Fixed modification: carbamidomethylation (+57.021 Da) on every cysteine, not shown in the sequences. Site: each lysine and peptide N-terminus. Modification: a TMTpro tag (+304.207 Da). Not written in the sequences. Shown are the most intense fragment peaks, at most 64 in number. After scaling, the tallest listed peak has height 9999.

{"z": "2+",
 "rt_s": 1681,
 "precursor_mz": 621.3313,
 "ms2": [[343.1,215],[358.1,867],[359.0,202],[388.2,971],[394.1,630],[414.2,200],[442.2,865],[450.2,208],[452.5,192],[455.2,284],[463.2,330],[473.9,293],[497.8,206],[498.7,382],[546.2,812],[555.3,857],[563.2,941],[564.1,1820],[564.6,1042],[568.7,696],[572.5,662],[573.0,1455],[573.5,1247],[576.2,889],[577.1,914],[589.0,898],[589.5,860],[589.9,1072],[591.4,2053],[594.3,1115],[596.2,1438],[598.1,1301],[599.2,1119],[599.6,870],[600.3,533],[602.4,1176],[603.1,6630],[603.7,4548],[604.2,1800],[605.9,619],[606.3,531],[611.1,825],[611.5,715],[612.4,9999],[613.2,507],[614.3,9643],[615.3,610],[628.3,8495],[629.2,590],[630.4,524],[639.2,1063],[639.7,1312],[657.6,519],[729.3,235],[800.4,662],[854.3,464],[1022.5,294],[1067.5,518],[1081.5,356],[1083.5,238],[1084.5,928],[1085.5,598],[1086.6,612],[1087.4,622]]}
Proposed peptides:
  HADPEAAAR (prob. 0.99)
Mods: only the fixed ones
Elemental formula: C46[13C]7H85N15[15N]2O17
Theoretical neutral mass: 1240.6485 Da
Bond coverage: 5 of 8
Protein match: Peptidase, M13 family (PepO) (KY5_7856, A0A291QN07)
Position in protein: 190-198
Precursor neutral mass: 1240.648 Da
Fragment assignments:
mz,ion
388.2,y4
414.2,a1
442.2,b1
596.2,y6-H2O
612.4,parent-H2O++
614.3,y6
615.3,y6 isotope
628.3,b3
629.2,b3 isotope
729.3,y7
800.4,y8
854.3,b5
1067.5,b8

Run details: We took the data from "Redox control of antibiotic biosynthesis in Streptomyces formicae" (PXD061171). Sample organism: Streptomyces formicae. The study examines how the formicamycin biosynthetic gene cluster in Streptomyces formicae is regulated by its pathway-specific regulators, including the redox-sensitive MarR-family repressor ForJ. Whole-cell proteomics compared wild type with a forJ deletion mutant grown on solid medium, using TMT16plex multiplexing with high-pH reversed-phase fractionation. Sample conditions: material: whole-cell biomass; medium: SFM agar; time: 5 days growth. Protease used: trypsin. Acquired on Orbitrap Eclipse with CID. Fragment tolerance: 0.5 m/z.